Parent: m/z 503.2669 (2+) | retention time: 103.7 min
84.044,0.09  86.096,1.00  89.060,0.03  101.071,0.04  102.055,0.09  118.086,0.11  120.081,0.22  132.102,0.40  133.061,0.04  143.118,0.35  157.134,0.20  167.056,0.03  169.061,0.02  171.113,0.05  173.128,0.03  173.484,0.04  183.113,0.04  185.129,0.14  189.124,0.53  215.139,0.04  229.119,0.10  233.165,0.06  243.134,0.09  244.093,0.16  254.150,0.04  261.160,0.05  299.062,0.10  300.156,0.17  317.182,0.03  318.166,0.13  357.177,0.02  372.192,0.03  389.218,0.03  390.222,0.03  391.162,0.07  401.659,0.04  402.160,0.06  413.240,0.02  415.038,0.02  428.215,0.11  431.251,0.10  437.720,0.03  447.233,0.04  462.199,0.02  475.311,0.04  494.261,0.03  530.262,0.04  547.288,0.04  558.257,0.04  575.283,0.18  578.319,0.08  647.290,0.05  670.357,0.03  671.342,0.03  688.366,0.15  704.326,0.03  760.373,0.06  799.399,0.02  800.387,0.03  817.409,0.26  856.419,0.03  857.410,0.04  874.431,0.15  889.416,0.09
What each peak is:
132.102  y1 +I
189.124  y2 +G
318.166  y3 +E
431.251  y4 +L
578.319  y5 +F
185.129  b2 +AL
300.156  b3 +D
428.215  b4 +Q
575.283  b5 +F
688.366  b6 +L
817.409  b7 +E
874.431  b8 +G
171.113  y2-H2O
413.240  y4-H2O
558.257  b5-NH3
670.357  b6-H2O
671.342  b6-NH3
799.399  b7-H2O
800.387  b7-NH3
856.419  b8-H2O
857.410  b8-NH3
157.134  a2
547.288  a5
494.261  prec-H2O++
215.139  int(LE-CO)
229.119  int(LD)
233.165  int(FL-CO)
243.134  int(LE)
244.093  int(DQ)
261.160  int(FL)
357.177  int(LDQ)
389.218  int(QFL)
391.162  int(DQF)
84.044  imm E-H2O
86.096  imm L/I
101.071  imm Q
102.055  imm E
120.081  imm F
Sequence: ALDQFLEGI 99%
PTMs: none; Molecular formula: C46H72N10O15; Calculated mass: 1004.5179 Da; Matched intensity: 78%; Cleavages seen: 7 of 8; From protein: NFX1-type zinc finger-containing protein 1 (ZNFX1, Q9P2E3); Protein's organism: Homo sapiens; Stretches of unproven order: A1-L2

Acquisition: The analysed material came from Homo sapiens. Recorded for this sample: run type: fraction series; strain: SK-N-MC expressing HLA-A*02:01; material: cells; health: Ewing sarcoma; treatment: interferon gamma; dose: 100 IU/mL; time: 24 h; extract: HLA class I peptides (bb7.2 immunoprecipitation); fraction: 4. No digest: the peptides were measured without adding a protease. MS instrument: Orbitrap Fusion | fragmentation: HCD.